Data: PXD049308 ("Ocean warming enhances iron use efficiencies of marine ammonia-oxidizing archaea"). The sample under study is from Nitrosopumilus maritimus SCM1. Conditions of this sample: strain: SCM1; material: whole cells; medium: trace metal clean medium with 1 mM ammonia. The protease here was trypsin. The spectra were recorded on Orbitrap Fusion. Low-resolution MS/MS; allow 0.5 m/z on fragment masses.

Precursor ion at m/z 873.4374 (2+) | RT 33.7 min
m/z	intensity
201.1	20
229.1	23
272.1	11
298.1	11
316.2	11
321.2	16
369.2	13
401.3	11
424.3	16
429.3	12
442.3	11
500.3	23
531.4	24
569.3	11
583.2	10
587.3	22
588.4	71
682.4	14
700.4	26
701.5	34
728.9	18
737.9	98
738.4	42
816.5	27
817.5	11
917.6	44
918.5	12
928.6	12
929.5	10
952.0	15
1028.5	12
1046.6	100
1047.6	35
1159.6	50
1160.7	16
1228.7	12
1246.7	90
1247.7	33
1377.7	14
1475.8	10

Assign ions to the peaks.
1046.6 is y10 | 737.9 is y14++ | 1246.7 is y12 | 588.4 is y6 | 1159.6 is y11 | 917.6 is y9 | 1047.6 is y10 iso1 | 701.5 is y7 | 1247.7 is y12 iso1 | 816.5 is y8 | 700.4 is b7 | 531.4 is y5 | 500.3 is b5 | 587.3 is b6 | 728.9 is y14-H2O++ | 321.2 is y3 | 1160.7 is y11 iso1 | 1377.7 is y13 | 682.4 is b7-H2O | 369.2 is b4 | 918.5 is y9 iso1 | 1028.5 is y10-H2O | 1228.7 is y12-H2O | 569.3 is b6-H2O | 817.5 is y8 iso1 | 272.1 is b3

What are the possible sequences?
VGDPMSIETDIGPLSSK
P(correct): 99%

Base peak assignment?
The peak at m/z 1046.6 is y10: the last 10 residues (ETDIGPLSSK), charge 1+.

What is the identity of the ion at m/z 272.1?
Peak m/z 272.1 -> b3: the first 3 residues (VGD), charge 1+.